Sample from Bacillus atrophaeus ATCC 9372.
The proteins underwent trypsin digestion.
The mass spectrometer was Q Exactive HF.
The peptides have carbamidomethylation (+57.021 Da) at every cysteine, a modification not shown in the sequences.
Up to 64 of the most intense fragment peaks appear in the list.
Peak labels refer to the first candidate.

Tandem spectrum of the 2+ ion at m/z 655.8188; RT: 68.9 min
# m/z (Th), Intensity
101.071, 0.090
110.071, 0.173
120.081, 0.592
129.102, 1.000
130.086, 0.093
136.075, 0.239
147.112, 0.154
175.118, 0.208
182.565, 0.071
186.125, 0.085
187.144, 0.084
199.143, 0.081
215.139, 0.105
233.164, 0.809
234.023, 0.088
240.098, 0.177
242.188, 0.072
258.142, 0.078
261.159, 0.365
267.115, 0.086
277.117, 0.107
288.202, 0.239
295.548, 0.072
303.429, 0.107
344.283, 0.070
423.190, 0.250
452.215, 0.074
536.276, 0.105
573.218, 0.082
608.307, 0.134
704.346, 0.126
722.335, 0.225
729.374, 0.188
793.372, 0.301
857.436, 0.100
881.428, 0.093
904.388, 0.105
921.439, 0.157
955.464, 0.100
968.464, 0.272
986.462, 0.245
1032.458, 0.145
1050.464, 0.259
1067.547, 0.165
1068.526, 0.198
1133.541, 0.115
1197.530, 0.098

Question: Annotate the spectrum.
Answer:
ion	m/z
y1	147.112
y3	423.190
y4	536.276
y6	722.335
y7	793.372
y8	921.439
y9	1050.464
y10	1197.530
b2	261.159
y1-H2O	129.102
y1-NH3	130.086
y2-H2O	258.142
y7-CH4SO	729.374
y8-CH4SO	857.436
y8-H2O 2+	452.215
y9-H2O	1032.458
y10-CH4SO	1133.541
a2	233.164
int. FE	277.117
imm(Q)	101.071
imm(F)	120.081

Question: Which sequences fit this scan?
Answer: IFEQADALM(ox)EK - very strong

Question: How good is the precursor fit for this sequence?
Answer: The calculated m/z comes out at 655.8185, for an error of +0.5 ppm.

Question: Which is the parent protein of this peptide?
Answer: YerI (BATR1942_00855, A0ABN3ZAE1), residues 175 to 185.

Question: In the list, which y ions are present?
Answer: y1, y3, y4, y6, y7, y8, y9 and y10.

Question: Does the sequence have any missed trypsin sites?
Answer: It has none.